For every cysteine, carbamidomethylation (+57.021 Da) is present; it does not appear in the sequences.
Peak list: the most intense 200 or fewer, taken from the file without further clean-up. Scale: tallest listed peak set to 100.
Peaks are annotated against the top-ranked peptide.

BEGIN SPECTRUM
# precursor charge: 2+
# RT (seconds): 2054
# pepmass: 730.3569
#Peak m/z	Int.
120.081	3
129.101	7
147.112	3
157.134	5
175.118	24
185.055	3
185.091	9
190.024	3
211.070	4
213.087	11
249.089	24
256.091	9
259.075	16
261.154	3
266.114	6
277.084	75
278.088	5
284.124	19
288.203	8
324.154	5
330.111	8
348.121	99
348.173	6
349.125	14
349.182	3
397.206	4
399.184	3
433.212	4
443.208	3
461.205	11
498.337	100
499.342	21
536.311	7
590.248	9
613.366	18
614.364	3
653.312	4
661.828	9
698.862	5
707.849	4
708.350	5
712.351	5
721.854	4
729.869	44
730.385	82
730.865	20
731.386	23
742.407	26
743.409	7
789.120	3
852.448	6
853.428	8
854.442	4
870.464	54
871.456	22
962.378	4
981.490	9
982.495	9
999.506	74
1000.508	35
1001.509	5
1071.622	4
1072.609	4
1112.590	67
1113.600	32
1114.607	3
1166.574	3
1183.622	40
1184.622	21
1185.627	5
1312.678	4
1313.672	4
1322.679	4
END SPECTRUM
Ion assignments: 175.118 y1 +R | 288.203 y2 +I | 498.337 y4 +PI | 613.366 y5 +D | 742.407 y6 +E | 870.464 y7 +Q | 999.506 y8 +E | 1112.590 y9 +L | 1183.622 y10 +A | 1312.678 y11 +E | 277.084 b2 +M(ox)E | 348.121 b3 +A | 461.205 b4 +L | 590.248 b5 +E | 962.378 b8 +QED | 852.448 y7-H2O | 853.428 y7-NH3 | 981.490 y8-H2O | 213.087 b2-CH4SO | 259.075 b2-H2O | 284.124 b3-CH4SO | 330.111 b3-H2O | 397.206 b4-CH4SO | 249.089 a2 | 433.212 a4 | 278.088 b2 13C | 349.125 b3 13C | 499.342 y4 13C | 614.364 y5 13C | 743.409 y6 13C | 982.495 y8-H2O 13C | 1000.508 y8 13C | 1001.509 y8 13C2 | 1113.600 y9 13C | 1114.607 y9 13C2 | 1184.622 y10 13C | 1185.627 y10 13C2 | 1313.672 y11 13C
Top candidate: M(ox)EALEQEDPIIR
Confidence: 99%
Mods: oxidation on M1 | Formula: C61H102N16O23S | Monoisotopic mass: 1458.7024 Da | Mass error: -2.2 ppm | Intensity explained: 73% | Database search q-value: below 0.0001 | From protein: CCR4-NOT transcription complex subunit 11 (ntl-11, Q9NA34) | Protein positions: 254-265 | Neutral mass: 1458.699 Da | Residues the ladder does not order: P9-I10

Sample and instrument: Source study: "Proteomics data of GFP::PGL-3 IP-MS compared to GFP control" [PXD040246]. Organism of origin: Caenorhabditis elegans. Sample details: material: embryos; treatment: heat stress (26 °C); extract: GFP-Trap immunoprecipitation. Proteins were subjected to digestion with trypsin. Instrument: Orbitrap Exploris 480, HCD.